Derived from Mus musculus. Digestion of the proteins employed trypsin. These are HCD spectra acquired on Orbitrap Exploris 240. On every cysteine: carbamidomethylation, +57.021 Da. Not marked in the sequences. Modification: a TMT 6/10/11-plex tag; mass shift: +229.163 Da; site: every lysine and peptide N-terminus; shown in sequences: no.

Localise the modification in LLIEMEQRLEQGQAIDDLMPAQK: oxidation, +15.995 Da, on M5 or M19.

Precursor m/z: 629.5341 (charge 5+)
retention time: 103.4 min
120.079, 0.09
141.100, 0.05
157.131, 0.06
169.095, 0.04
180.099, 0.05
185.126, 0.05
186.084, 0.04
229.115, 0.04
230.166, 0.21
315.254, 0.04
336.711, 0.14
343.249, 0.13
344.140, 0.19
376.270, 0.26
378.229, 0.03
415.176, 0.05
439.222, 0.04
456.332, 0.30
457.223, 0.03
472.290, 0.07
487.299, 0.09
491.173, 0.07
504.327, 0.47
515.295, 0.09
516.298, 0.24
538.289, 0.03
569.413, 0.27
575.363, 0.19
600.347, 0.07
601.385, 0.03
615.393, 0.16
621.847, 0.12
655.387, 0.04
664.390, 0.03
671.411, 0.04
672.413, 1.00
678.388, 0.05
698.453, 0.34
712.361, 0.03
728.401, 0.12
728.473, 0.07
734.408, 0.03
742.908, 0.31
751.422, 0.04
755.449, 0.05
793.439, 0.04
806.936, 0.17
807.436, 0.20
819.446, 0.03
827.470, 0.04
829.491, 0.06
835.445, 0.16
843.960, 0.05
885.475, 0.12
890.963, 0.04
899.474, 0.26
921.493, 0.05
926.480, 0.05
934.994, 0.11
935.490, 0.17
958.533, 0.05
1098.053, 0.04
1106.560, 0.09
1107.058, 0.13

The observation of b10++ at 742.908, b11++ at 806.936 and b13++ at 899.474 is consistent with M19 and inconsistent with M5. Site = M19; peptide = LLIEMEQRLEQGQAIDDLM[Oxidation]PAQK.

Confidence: 0.99
Fragment ions: 672.41 = y4, 504.33 = y2, 698.45 = b4, 742.91 = b10++, 456.33 = b2, 569.41 = b3, 376.27 = y1, 899.47 = b13++, 230.17 = tag ion, 807.44 = b11++ iso1, 575.36 = y3, 344.14 = internal IDD, 806.94 = b11++, 935.49 = b14++ iso1, 835.45 = b12++, 336.71 = y4++, 343.25 = b1, 1107.06 = b17++ iso1, 621.85 = b8++, 934.99 = b14++, 487.30 = y2-NH3, 1106.56 = b17++, 491.17 = internal DDLM[Oxidation], 157.13 = internal AI-CO, 829.49 = b5, 141.10 = internal PA-CO, 958.53 = b6, 755.45 = y5-CH4SO, 185.13 = internal AI, 926.48 = b14-NH3++, 415.18 = internal AIDD, 678.39 = b9++, 186.08 = internal QG, 1098.05 = b17-NH3++, 890.96 = b13-NH3++, 229.12 = internal ID, 169.10 = internal PA, 315.25 = a1, 655.39 = y4-NH3, 819.45 = y5, 457.22 = internal IDDL